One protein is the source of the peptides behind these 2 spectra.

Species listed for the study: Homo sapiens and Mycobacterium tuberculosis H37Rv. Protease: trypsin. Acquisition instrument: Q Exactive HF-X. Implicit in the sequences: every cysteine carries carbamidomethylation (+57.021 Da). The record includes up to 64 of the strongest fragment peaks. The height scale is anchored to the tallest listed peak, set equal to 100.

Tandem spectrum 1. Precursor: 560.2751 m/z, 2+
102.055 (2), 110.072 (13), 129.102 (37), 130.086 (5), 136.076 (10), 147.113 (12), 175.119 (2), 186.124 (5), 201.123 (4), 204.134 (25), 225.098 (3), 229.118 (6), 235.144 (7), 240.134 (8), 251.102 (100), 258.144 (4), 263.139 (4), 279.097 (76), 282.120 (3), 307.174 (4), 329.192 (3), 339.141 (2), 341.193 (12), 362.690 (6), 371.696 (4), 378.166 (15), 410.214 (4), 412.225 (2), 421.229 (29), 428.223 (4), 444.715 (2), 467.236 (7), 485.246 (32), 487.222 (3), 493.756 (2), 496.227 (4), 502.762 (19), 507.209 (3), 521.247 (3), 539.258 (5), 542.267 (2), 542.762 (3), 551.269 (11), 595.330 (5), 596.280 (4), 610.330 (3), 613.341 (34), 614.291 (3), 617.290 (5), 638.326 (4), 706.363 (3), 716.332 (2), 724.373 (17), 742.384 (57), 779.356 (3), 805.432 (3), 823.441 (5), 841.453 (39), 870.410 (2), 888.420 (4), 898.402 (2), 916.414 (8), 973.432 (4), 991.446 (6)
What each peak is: 147.113 -> y1 +K | 204.134 -> y2 +G | 341.193 -> y3 +H | 428.223 -> y4 +S | 485.246 -> y5 +G | 613.341 -> y6 +K | 307.174 -> y6²⁺ | 742.384 -> y7 +E | 371.696 -> y7²⁺ | 841.453 -> y8 +V | 421.229 -> y8²⁺ | 502.762 -> y9²⁺ +Y | 279.097 -> b2 +DY | 378.166 -> b3 +V | 507.209 -> b4 +E | 779.356 -> b7 +KGS | 916.414 -> b8 +H | 973.432 -> b9 +G | 487.222 -> b9²⁺ | 129.102 -> y1-H2O | 130.086 -> y1-NH3 | 186.124 -> y2-H2O | 410.214 -> y4-H2O | 467.236 -> y5-H2O | 595.330 -> y6-H2O | 724.373 -> y7-H2O | 362.690 -> y7-H2O²⁺ | 823.441 -> y8-H2O | 412.225 -> y8-H2O²⁺ | 493.756 -> y9-H2O²⁺ | 617.290 -> b5-H2O | 898.402 -> b8-H2O | 251.102 -> a2 | 888.420 -> a8 | 551.269 -> parent-H2O²⁺ | 201.123 -> int VE-CO | 225.098 -> int SH | 229.118 -> int VE | 235.144 -> int YV-CO | 240.134 -> int EK-H2O | 258.144 -> int EK | 263.139 -> int YV | 282.120 -> int GSH | 339.141 -> int GSHG | 102.055 -> imm(E) | 110.072 -> imm(H) | 136.076 -> imm(Y)
Putative peptide: DYVEKGSHGK - 0.99

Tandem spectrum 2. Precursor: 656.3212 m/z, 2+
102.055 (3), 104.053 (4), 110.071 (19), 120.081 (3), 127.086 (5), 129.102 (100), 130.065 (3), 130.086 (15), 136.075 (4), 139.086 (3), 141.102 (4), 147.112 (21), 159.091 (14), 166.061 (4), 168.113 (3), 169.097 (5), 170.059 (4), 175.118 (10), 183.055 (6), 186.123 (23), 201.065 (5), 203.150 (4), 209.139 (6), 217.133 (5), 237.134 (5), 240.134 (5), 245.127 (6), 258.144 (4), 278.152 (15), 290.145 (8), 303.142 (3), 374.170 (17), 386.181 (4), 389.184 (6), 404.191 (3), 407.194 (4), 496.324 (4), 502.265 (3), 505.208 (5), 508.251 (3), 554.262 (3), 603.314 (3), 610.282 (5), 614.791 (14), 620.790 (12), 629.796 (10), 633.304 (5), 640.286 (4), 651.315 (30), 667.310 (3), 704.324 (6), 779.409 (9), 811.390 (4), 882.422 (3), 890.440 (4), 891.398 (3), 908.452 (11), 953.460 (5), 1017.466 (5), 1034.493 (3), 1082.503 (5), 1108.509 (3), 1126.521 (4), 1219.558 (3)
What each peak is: 147.112 -> y1 +K | 278.152 -> y2 +M | 407.194 -> y3 +E | 554.262 -> y4 +F | 651.315 -> y5 +P | 779.409 -> y6 +K | 908.452 -> y7 +E | 1126.521 -> y8 +W(diox) | 186.123 -> b2 +GK | 404.191 -> b3 +W(diox) | 1034.493 -> b8 | 129.102 -> y1-H2O | 130.086 -> y1-NH3 | 389.184 -> y3-H2O | 633.304 -> y5-H2O | 890.440 -> y7-H2O | 1108.509 -> y8-H2O | 168.113 -> b2-H2O | 169.097 -> b2-NH3 | 386.181 -> b3-H2O | 1017.466 -> b8-NH3 | 374.170 -> int PFE | 502.265 -> int EKPF | 505.208 -> int PFEM | 102.055 -> imm(E) | 104.053 -> imm(M) | 120.081 -> imm(F) | 159.091 -> imm(W)
Putative peptide: GKW(diox)EKPFEMK - 0.90

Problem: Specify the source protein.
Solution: Alpha-1-antiproteinase (SERPINA1, P34955, Bos taurus).

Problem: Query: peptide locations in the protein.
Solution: DYVEKGSHGK (181-190), GKWEKPFEMK (214-223).

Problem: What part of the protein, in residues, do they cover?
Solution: Together they cover 20 out of 416 residues (5%).